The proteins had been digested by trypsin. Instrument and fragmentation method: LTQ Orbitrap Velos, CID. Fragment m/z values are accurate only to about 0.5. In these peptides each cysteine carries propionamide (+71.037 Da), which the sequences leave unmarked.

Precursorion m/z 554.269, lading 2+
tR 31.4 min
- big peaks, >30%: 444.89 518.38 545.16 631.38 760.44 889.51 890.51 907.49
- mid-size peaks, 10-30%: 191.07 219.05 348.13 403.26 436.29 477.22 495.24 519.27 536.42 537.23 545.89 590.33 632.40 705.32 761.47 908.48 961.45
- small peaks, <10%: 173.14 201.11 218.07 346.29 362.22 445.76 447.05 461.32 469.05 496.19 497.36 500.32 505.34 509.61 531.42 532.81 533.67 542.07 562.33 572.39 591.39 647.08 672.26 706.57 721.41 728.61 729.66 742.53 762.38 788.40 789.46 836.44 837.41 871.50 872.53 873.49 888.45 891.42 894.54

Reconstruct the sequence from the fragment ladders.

Precursor m/z = 554.269, charge = 2+, neutral mass = 1106.523 Da.

In the y series, reading runs from the C-terminus and begins at water plus a proton (19.018):
y2 218.07: +199.05 = possibly A + K/Q
y3 346.29: +128.22 = K/Q
y4 403.26: +56.97 = G
y5 518.38: +115.12 = D
y6 631.38: +113.00 = L/I
y7 760.44: +129.06 = E
y8 889.51: +129.07 = E
End of the y ladder to MH+: 218.02 = possibly A + F, or A + M(+15.99), or M + S

Take a proton (1.007) as the start and read the b series from the N-terminus:
b2 219.05: +218.04 = possibly A + F, or A + M(+15.99), or M + S
b3 348.13: +129.08 = E
b4 477.22: +129.09 = E
b5 590.33: +113.11 = L/I
b6 705.32: +114.99 = D
b7 762.38: +57.06 = G
b9 961.45: +199.07 = possibly A + K/Q
Step from the last b ion to MH+ less water: 128.07 = K/Q

Joining the ladders at b 961.45 and y 218.07: 70.98 = A

These singly charged ions give only part of the sequence: {218.04}EELDG(K/Q)A(K/Q). Mass does not tell L from I, so L stands for either.

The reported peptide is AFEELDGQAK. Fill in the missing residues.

218.04 = AF (calculated 218.106)
The peptide's calculated mass is 1106.524 Da.

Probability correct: 99%
Peak labels: 191.07 = a2+, 218.07 = y2+, 219.05 = b2+, 346.29 = y3+, 348.13 = b3+, 403.26 = y4+, 436.29 = y8-H2O++, 477.22 = b4+, 500.32 = y5-H2O+, 518.38 = y5+, 519.27 = y5+ 13C, 545.16 = precursor-H2O++, 562.33 = a5+, 572.39 = b5-H2O+, 590.33 = b5+, 591.39 = b5+ 13C, 631.38 = y6+, 632.40 = y6+ 13C, 705.32 = b6+, 760.44 = y7+, 761.47 = y7+ 13C, 762.38 = b7+, 871.50 = y8-H2O+, 889.51 = y8+, 961.45 = b9+